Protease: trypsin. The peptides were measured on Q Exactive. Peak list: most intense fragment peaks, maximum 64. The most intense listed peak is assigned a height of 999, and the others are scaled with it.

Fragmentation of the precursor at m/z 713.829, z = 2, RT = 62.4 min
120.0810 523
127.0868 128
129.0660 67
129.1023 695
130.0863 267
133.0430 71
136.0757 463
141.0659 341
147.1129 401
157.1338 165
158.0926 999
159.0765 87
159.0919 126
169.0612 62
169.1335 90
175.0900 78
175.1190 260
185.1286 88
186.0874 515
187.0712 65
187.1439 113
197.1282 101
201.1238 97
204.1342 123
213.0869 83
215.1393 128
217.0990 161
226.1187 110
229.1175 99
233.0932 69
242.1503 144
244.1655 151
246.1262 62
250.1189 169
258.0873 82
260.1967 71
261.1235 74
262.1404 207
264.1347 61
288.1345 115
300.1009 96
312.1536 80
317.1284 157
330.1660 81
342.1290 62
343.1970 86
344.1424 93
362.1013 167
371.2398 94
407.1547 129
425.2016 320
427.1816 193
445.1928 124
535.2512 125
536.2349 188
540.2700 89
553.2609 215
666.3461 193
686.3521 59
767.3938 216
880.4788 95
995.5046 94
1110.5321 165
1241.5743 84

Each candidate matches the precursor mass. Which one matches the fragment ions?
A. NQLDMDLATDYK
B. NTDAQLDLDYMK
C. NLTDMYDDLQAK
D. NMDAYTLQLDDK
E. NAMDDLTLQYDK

NAMDDLTLQYDK, listed as E. The b and y ion matches total 3 for A, 1 for B, 1 for C, 3 for D and 12 for E.

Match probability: 0.99
Fragment matches: 147.11: y1; 262.14: y2; 425.20: y3; 553.26: y4; 666.35: y5; 767.39: y6; 880.48: y7; 995.50: y8; 1110.53: y9; 1241.57: y10; 186.09: b2; 317.13: b3; 129.10: y1-H2O; 130.09: y1-NH3; 535.25: y4-H2O; 536.23: y4-NH3; 169.06: b2-NH3; 300.10: b3-NH3; 158.09: a2; 187.14: internal LT-CO; 197.13: internal LT-H2O; 201.12: internal DL-CO; 215.14: internal LT; 229.12: internal DL; 242.15: internal LQ; 312.15: internal DLT-H2O; 330.17: internal DLT; 343.20: internal TLQ; 344.14: internal DDL; 362.10: internal MDD; 407.15: internal QYD; 445.19: internal DDLT; 136.08: Imm-Y